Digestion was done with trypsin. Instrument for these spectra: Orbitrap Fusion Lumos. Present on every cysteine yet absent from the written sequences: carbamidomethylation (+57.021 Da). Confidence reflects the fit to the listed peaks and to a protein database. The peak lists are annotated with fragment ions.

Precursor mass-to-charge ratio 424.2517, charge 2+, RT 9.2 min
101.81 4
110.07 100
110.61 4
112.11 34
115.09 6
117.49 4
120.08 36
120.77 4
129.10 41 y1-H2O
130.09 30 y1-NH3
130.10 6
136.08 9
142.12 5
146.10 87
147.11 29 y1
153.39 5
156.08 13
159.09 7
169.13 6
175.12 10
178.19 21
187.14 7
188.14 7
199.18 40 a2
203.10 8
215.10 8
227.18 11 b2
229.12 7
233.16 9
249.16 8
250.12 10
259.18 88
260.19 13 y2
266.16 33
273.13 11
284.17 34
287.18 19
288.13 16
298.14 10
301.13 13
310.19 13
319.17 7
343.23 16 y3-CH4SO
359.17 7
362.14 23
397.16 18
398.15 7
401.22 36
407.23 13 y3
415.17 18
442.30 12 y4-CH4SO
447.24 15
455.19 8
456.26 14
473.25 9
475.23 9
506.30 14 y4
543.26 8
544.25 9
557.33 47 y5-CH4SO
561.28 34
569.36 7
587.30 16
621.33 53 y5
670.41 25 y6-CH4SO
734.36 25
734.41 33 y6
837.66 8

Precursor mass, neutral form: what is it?
By the relation M = (m/z − 1.00728) × 2, M is 846.489 Da.

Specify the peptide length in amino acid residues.
A total of 7 residues.

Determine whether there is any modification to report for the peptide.
Yes. Modification entry: oxidation on M5.

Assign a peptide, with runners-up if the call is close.
ILDVM[+15.9949]LK [0.99]

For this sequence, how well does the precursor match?
The calculated m/z comes out at 424.2515, for an error of +0.4 ppm.